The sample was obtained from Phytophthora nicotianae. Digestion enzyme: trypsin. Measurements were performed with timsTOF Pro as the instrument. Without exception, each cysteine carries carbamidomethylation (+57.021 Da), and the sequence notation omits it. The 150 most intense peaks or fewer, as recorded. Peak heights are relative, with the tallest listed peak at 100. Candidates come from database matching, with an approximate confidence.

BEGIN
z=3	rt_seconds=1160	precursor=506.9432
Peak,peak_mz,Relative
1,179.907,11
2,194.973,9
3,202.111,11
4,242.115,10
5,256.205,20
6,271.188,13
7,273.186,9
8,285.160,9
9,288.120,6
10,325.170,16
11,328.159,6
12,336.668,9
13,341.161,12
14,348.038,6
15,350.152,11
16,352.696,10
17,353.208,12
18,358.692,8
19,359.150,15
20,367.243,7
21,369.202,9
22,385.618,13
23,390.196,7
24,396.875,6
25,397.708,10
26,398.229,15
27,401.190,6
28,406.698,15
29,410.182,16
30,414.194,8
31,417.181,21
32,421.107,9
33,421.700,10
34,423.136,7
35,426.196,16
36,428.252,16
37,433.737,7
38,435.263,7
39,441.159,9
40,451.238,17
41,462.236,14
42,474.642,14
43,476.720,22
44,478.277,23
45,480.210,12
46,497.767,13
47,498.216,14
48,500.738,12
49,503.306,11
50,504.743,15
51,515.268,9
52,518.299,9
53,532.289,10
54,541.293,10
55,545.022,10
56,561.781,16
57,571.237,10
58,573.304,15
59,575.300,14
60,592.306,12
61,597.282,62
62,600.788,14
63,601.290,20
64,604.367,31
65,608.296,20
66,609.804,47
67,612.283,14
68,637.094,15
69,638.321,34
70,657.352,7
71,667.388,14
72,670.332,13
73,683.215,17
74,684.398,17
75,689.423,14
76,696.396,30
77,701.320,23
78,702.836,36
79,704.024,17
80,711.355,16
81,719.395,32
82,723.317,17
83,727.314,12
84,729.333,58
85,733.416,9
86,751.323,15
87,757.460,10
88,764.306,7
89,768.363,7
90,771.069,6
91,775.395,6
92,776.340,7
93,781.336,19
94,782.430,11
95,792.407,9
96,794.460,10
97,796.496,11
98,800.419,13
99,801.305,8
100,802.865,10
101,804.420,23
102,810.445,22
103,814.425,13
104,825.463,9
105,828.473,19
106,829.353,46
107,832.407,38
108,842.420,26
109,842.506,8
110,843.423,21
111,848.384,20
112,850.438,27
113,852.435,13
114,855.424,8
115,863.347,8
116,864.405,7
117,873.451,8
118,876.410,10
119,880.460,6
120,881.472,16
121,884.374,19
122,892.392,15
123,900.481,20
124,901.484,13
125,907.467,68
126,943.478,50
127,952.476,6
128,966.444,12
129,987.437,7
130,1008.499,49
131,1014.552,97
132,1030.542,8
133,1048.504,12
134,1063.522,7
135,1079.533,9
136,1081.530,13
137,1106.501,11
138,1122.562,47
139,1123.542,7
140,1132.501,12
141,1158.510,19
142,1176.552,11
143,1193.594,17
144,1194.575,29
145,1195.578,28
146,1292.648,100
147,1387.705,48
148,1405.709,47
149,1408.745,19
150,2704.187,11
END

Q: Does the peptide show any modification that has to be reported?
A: None to report.

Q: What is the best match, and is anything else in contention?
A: ILVANTGMDTDKIK, probability 0.99

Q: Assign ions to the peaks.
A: 561.781 y10(2+), 604.367 y5, 638.321 y12-NH3(2+), 719.395 y6, 782.430 b8-H2O, 800.419 b8, 832.407 y7-H2O, 850.438 y7, 907.467 y8, 1008.499 y9, 1122.562 y10, 1176.552 y11-NH3, 1193.594 y11, 1292.648 y12, 1387.705 y13-H2O, 1405.709 y13

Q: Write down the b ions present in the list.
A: b8.